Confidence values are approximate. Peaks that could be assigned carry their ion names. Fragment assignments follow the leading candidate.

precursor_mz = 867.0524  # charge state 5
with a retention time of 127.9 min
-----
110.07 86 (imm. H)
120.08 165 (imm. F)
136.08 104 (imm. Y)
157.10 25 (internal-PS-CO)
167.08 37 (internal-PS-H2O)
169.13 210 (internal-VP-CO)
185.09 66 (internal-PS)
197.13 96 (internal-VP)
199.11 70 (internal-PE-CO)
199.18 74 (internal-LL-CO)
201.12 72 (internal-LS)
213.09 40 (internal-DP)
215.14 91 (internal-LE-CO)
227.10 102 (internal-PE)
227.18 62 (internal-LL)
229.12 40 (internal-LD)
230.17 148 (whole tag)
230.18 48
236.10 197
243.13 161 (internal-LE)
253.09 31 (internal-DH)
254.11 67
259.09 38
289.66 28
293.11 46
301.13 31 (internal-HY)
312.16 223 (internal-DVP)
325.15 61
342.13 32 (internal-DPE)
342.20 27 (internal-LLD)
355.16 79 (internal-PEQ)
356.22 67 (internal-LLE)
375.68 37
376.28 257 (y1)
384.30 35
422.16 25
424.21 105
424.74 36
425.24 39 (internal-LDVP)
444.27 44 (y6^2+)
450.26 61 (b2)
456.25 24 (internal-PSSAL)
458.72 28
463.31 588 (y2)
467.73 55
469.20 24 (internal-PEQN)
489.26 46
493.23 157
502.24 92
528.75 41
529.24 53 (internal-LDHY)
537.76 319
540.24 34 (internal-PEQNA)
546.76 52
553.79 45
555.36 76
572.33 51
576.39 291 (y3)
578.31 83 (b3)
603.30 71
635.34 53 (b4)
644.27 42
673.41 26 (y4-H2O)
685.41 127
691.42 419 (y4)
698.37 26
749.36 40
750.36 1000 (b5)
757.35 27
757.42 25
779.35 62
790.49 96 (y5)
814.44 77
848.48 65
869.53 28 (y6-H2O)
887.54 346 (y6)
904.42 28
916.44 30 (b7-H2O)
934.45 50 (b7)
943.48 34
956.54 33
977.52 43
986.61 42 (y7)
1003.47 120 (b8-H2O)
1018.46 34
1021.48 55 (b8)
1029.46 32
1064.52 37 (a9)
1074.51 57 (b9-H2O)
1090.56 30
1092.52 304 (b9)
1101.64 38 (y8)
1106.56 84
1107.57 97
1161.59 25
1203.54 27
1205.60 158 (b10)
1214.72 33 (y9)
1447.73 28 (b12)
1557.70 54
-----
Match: [TMT6plex]-GYQGDPSSALLELLDPEQNANFLDHYLDVPVDLSK[TMT6plex], very high
Elemental formula: C189[13C]8H302N44[15N]2O63; Calculated mass: 4330.2051 Da; Mass error: +4.7 ppm; Explained intensity: 70%; Bond coverage: 18 of 34; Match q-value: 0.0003; From protein: Lon protease homolog, mitochondrial (LONP1, P36776); Residues: 598-632; Taxon: Homo sapiens; Order not shown by the fragments: G1-Y2, P6-S7, L11-E12, L13-Y26

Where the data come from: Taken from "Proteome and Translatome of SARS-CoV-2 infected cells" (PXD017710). The sample material stems from Homo sapiens. Conditions of this sample: run type: fraction series; material: cells; fraction: 5. Proteins were proteolysed with trypsin. Peptides were fragmented with HCD and the spectra were recorded on Q Exactive HF.